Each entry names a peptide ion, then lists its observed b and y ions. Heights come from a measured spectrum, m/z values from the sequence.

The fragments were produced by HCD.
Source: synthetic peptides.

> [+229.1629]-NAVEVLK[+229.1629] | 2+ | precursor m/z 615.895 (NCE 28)
  pk 344.213 67 b(1)
  pk 376.276 89 y(1)
  pk 415.250 100 b(2)
  pk 489.360 67 y(2)
  pk 514.319 89 b(3)
  pk 588.428 78 y(3)
  pk 643.361 89 b(4)
  pk 717.471 78 y(4)
  pk 742.430 44 b(5)
  pk 816.539 44 y(5)
  pk 855.514 33 b(6)
  pk 887.576 33 y(6)

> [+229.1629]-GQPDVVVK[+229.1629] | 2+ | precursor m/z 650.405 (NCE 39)
  pk 287.192 58 b(1)
  pk 376.276 100 y(1)
  pk 415.250 100 b(2)
  pk 475.344 60 y(2)
  pk 574.413 38 y(3)
  pk 627.330 97 b(4)
  pk 673.481 54 y(4)
  pk 726.398 45 b(5)
  pk 825.467 46 b(6)
  pk 885.561 71 y(6)
  pk 924.535 21 b(7)

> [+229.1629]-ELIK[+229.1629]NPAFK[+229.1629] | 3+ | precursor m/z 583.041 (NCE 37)
  pk 359.213 42 b(1)
  pk 376.276 42 y(1)
  pk 471.823 42 b(4)^2
  pk 472.297 42 b(2)
  pk 523.344 42 y(2)
  pk 528.845 100 b(5)^2
  pk 581.871 33 y(6)^2
  pk 585.381 33 b(3)
  pk 594.381 17 y(3)
  pk 612.889 42 b(7)^2
  pk 638.413 25 y(7)^2
  pk 686.424 17 b(8)^2
  pk 691.434 83 y(4)
  pk 694.955 25 y(8)^2
  pk 805.477 25 y(5)

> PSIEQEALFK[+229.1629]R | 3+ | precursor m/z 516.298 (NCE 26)
  pk 175.119 2 y(1)
  pk 185.092 20 b(2)
  pk 298.176 4 b(3)
  pk 340.226 1 y(3)^2
  pk 396.768 1 y(4)^2
  pk 427.219 4 b(4)
  pk 432.287 7 y(5)^2
  pk 496.808 7 y(6)^2
  pk 560.837 21 y(7)^2
  pk 625.359 47 y(8)^2
  pk 681.901 64 y(9)^2
  pk 684.320 1 b(6)
  pk 686.887 1 b(10)^2
  pk 725.417 100 y(10)^2

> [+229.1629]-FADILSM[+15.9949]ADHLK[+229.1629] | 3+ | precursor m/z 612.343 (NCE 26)
  pk 313.713 88 y(3)^2
  pk 371.226 21 y(4)^2
  pk 376.276 100 y(1)
  pk 377.239 5 b(1)
  pk 406.745 24 y(5)^2
  pk 448.276 7 b(2)
  pk 480.263 20 y(6)^2
  pk 489.360 77 y(2)
  pk 523.779 35 y(7)^2
  pk 563.303 43 b(3)
  pk 580.321 8 y(8)^2
  pk 626.419 42 y(3)
  pk 636.863 45 y(9)^2
  pk 673.834 91 b(10)^2
  pk 676.387 33 b(4)
  pk 694.376 4 y(10)^2
  pk 729.895 13 y(11)^2
  pk 730.376 59 b(11)^2
  pk 741.446 23 y(4)
  pk 789.471 41 b(5)
  pk 812.483 19 y(5)
  pk 876.503 20 b(6)
  pk 1046.550 7 y(7)
  pk 1094.575 8 b(8)
  pk 1209.602 31 b(9)

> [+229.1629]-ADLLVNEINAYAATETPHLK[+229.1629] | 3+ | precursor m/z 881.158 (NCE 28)
  pk 301.207 7 b(1)
  pk 313.713 30 y(3)^2
  pk 362.239 100 y(4)^2
  pk 376.276 57 y(1)
  pk 412.763 33 y(5)^2
  pk 416.234 23 b(2)
  pk 477.285 13 y(6)^2
  pk 489.360 40 y(2)
  pk 527.808 37 y(7)^2
  pk 529.318 13 b(3)
  pk 563.327 30 y(8)^2
  pk 598.845 30 y(9)^2
  pk 626.419 30 y(3)
  pk 680.377 27 y(10)^2
  pk 715.896 13 y(11)^2
  pk 741.471 77 b(5)
  pk 772.917 17 y(12)^2
  pk 824.519 70 y(5)
  pk 829.459 10 y(13)^2
  pk 855.514 20 b(6)
  pk 893.980 3 y(14)^2
  pk 951.002 10 y(15)^2
  pk 953.562 40 y(6)
  pk 984.556 57 b(7)
  pk 1000.536 3 y(16)^2
  pk 1054.609 50 y(7)
  pk 1077.057 10 b(18)^2
  pk 1097.640 40 b(8)
  pk 1113.620 3 y(18)^2
  pk 1125.646 57 y(8)
  pk 1133.599 10 b(19)^2
  pk 1196.684 47 y(9)
  pk 1211.683 17 b(9)
  pk 1282.720 30 b(10)
  pk 1359.747 17 y(10)
  pk 1430.784 7 y(11)
  pk 1445.784 13 b(11)
  pk 1516.821 10 b(12)
  pk 1544.827 10 y(12)
  pk 1587.858 7 b(13)

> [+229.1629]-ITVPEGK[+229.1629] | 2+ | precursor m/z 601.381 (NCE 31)
  pk 330.200 3 y(4)^2
  pk 343.254 30 b(1)
  pk 376.276 1 y(1)
  pk 433.297 17 y(2)
  pk 444.302 25 b(2)
  pk 543.370 55 b(3)
  pk 562.340 3 y(3)
  pk 659.393 100 y(4)
  pk 758.461 14 y(5)
  pk 769.466 9 b(5)
  pk 859.509 36 y(6)

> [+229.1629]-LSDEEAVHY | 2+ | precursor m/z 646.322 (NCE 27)
  pk 319.140 80 y(2)
  pk 343.254 3 b(1)
  pk 418.208 5 y(3)
  pk 430.286 1 b(2)
  pk 489.246 3 y(4)
  pk 545.313 13 b(3)
  pk 555.785 53 b(8)^2
  pk 618.288 1 y(5)
  pk 674.356 8 b(4)
  pk 747.331 3 y(6)
  pk 803.398 25 b(5)
  pk 874.436 71 b(6)
  pk 949.390 1 y(8)
  pk 973.504 100 b(7)

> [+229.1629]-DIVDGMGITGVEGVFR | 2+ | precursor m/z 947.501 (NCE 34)
  pk 175.119 27 y(1)
  pk 345.197 91 b(1)
  pk 458.281 55 b(2)
  pk 478.277 45 y(4)
  pk 557.350 27 b(3)
  pk 672.377 100 b(4)
  pk 729.398 18 b(5)
  pk 860.439 18 b(6)
  pk 917.460 18 b(7)
  pk 1030.544 9 b(8)
  pk 1034.563 9 y(10)
  pk 1222.625 36 y(12)
  pk 1337.652 9 y(13)

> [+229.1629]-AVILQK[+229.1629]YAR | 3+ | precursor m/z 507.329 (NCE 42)
  pk 175.119 100 y(1)
  pk 246.156 17 y(2)
  pk 301.207 61 b(1)
  pk 400.276 100 b(2)
  pk 409.219 12 y(3)
  pk 447.772 3 y(5)^2
  pk 504.314 12 y(6)^2
  pk 513.360 90 b(3)
  pk 556.384 53 b(6)^2
  pk 560.856 17 y(7)^2
  pk 610.390 20 y(8)^2
  pk 626.444 32 b(4)
  pk 637.915 14 b(7)^2
  pk 673.434 15 b(8)^2
  pk 754.502 14 b(5)
  pk 766.477 5 y(4)
  pk 894.536 7 y(5)
  pk 1007.620 12 y(6)
  pk 1120.704 7 y(7)
  pk 1219.772 2 y(8)

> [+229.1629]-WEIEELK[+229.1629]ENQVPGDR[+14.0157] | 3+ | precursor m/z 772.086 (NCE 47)
  pk 189.135 100 y(1)
  pk 304.162 3 y(2)
  pk 361.183 3 y(3)
  pk 416.250 31 b(1)
  pk 458.236 41 y(4)
  pk 545.292 59 b(2)
  pk 557.304 10 y(5)
  pk 643.357 1 y(9)^2
  pk 658.376 17 b(3)
  pk 685.363 4 y(6)
  pk 693.905 5 b(7)^2
  pk 699.899 2 y(10)^2
  pk 758.427 4 b(8)^2
  pk 787.419 20 b(4)
  pk 799.406 8 y(7)
  pk 815.448 4 b(9)^2
  pk 879.477 2 b(10)^2
  pk 916.461 20 b(5)
  pk 928.448 4 y(8)
  pk 1029.545 6 b(6)